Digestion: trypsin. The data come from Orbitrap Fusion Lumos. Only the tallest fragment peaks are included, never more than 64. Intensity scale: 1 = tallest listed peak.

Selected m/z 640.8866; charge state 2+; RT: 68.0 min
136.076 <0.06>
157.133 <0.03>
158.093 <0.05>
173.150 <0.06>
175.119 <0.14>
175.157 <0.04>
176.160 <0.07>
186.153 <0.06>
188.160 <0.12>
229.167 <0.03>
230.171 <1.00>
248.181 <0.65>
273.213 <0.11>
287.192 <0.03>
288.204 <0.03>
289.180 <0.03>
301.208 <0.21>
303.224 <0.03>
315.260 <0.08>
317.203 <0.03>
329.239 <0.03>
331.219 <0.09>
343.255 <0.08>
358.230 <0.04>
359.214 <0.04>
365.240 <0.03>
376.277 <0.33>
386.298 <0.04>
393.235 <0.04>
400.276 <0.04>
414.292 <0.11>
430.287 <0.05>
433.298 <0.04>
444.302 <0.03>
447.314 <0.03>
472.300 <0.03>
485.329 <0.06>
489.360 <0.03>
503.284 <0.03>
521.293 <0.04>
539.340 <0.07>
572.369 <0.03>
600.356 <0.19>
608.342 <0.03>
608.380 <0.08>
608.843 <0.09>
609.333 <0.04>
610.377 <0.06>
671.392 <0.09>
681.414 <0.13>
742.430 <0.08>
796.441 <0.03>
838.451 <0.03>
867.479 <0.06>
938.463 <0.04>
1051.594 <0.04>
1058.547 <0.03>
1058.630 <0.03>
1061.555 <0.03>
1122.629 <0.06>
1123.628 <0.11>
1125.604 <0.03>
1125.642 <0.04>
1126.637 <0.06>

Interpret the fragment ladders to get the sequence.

With a charge of 2+, the precursor at m/z 640.8866 amounts to 1279.759 Da as a neutral molecule.

y ladder from the C-terminus, baseline water + proton = 19.018:
y1 376.277: +357.259 = K(+229.16)
y2 539.340: +163.063 = Y
y3 610.377: +71.037 = A
y4 681.414: +71.037 = A
y5 796.441: +115.027 = D
y6 867.479: +71.038 = A
Delta (MH+ - last y): 413.29 = tentatively A + L/I, after taking off the terminal +229.16, order unknown

b fragments, read from the N-terminus, starting with one proton (1.007):
b1 301.208: +300.201 = A with the terminal +229.16
b2 414.292: +113.084 = L/I
b3 485.329: +71.037 = A
b4 600.356: +115.027 = D
b5 671.392: +71.036 = A
b6 742.430: +71.038 = A
Step from the last b ion to MH+ less water: 520.33 = tentatively K(+229.16) + Y, order unknown

Spectrum assigned to [+229.1629]-AIADAAYK[+229.1629] (calc. 1279.754 Da). The mass differences alone cannot distinguish L from I.

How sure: 99%
Marked peaks:
376.277  y1
539.340  y2
610.377  y3
681.414  y4
796.441  y5
867.479  y6
301.208  b1
414.292  b2
485.329  b3
600.356  b4
671.392  b5
742.430  b6
273.213  a1
386.298  a2
136.076  Imm-Y
230.171  intact tag